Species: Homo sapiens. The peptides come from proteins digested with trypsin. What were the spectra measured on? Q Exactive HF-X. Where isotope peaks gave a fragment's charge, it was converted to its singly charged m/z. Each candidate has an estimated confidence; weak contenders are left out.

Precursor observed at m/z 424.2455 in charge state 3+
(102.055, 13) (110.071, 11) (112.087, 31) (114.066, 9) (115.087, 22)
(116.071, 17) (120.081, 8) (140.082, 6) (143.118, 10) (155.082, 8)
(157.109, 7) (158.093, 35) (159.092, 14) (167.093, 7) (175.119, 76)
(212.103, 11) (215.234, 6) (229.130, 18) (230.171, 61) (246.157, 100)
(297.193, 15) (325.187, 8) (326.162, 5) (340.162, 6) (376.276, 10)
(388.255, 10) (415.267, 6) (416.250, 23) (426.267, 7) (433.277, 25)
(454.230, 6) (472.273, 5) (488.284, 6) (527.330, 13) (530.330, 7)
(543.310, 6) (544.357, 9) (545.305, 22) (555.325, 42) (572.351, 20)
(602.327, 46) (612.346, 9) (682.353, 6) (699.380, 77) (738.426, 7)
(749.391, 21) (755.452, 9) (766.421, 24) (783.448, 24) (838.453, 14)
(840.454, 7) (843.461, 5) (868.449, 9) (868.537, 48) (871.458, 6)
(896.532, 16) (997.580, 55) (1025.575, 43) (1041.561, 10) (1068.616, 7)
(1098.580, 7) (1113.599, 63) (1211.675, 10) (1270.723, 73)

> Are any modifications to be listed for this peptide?
Yes. Present: a TMT 6/10/11-plex tag on the N-terminus.

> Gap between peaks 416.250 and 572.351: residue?
A residue mass of 156.101, that of arginine (R), matches the observed gap of 156.101.

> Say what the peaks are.
y1 +R at 175.119; y2 +A at 246.157; y4 +IE at 488.284; y5 +G at 545.305; y6 +G at 602.327; y7 +P at 699.380; b1 +(+229.16)-W at 416.250; b2 +R at 572.351; b5 +PGG at 783.448; b6 +I at 896.532; b7 +E at 1025.575; y1-H2O at 157.109; y1-NH3 at 158.093; y2-NH3 at 229.130; y7-NH3 at 682.353; y8-NH3 at 838.453; b2-NH3 at 555.325; b5-NH3 at 766.421; a1 at 388.255; a2 at 544.357; a5 at 755.452; a6 at 868.537; a7 at 997.580; prec at 1270.723; int(PG) at 155.082; int(PGG) at 212.103; int(PGGI) at 325.187; int(PGGIE) at 454.230; imm(E) at 102.055; imm(R-NH3) at 112.087; imm(W) at 159.092; intact tag at 230.171

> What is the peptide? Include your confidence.
(+229.16)-WRPGGIEAR [0.99]

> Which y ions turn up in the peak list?
y1, y2, y4, y5, y6 and y7.

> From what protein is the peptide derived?
Thyroid transcription factor 1-associated protein 26 (CCDC59, Q9P031), residues 10 to 18.

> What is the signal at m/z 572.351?
At m/z 572.351: b2, corresponding to the first 2 residues (WR), charge 1+.